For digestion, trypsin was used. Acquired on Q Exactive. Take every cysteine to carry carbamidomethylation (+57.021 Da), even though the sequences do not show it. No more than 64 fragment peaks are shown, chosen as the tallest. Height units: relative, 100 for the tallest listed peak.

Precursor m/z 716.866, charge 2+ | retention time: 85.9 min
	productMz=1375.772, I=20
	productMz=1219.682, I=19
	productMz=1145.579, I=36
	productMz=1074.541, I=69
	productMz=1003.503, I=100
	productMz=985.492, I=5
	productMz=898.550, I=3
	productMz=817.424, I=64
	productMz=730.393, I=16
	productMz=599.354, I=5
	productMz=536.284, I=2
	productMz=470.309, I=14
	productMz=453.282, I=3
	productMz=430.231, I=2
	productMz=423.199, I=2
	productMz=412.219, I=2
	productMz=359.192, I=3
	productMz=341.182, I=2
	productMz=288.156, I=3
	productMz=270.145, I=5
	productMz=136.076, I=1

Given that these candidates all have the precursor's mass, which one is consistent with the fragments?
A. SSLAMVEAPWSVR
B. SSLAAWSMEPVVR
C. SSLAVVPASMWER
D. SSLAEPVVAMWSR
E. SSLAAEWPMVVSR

Answer: B (SSLAAWSMEPVVR). For the b and y ions, the match counts are 4 for A, 10 for B, 4 for C, 5 for D and 6 for E.

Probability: 0.99
Identified fragments: 470.309 -> y4, 599.354 -> y5 +E, 730.393 -> y6 +M, 817.424 -> y7 +S, 1003.503 -> y8 +W, 1074.541 -> y9 +A, 1145.579 -> y10 +A, 288.156 -> b3 +SSL, 359.192 -> b4 +A, 430.231 -> b5 +A, 453.282 -> y4-NH3, 985.492 -> y8-H2O, 270.145 -> b3-H2O, 341.182 -> b4-H2O, 412.219 -> b5-H2O